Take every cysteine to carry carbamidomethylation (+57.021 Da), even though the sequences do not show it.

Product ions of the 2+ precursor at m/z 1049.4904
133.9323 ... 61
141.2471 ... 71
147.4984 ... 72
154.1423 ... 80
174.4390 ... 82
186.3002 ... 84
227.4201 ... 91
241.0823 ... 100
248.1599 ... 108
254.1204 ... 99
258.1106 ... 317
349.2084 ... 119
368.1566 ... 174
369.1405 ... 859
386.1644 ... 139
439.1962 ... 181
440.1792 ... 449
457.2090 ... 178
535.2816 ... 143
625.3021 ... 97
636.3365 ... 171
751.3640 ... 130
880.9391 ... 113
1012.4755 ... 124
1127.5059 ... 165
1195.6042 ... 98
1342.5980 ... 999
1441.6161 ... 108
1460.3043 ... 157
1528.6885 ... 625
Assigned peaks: 248.16 (y2 +TK), 349.21 (y3 +T), 535.28 (y4 +W), 636.34 (y5 +T), 751.36 (y6 +D), 1012.48 (y8 +NF), 1127.51 (y9 +D), 1342.60 (y11 +SQ), 1528.69 (y13 +SV), 258.11 (b2 +QE), 386.16 (b3 +Q), 457.21 (b4 +A), 241.08 (b2-17), 368.16 (b3-18), 369.14 (b3-17), 439.20 (b4-18), 440.18 (b4-17)
Likeliest peptide: QEQALSVSQDNFDTWTTK (99%)
Modified residues: none
Mass error: +0.6 ppm
Bond coverage: 12 of 17
Taxon: Trichoplusia ni

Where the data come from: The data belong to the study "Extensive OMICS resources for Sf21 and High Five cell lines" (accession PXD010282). Species in the dataset: Spodoptera frugiperda and Trichoplusia ni. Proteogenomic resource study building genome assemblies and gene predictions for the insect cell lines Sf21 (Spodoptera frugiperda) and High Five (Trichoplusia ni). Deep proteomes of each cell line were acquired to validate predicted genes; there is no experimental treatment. Digestion enzyme: trypsin. Multiply charged fragments may be listed at their singly charged m/z, since the data were charge-deconvoluted.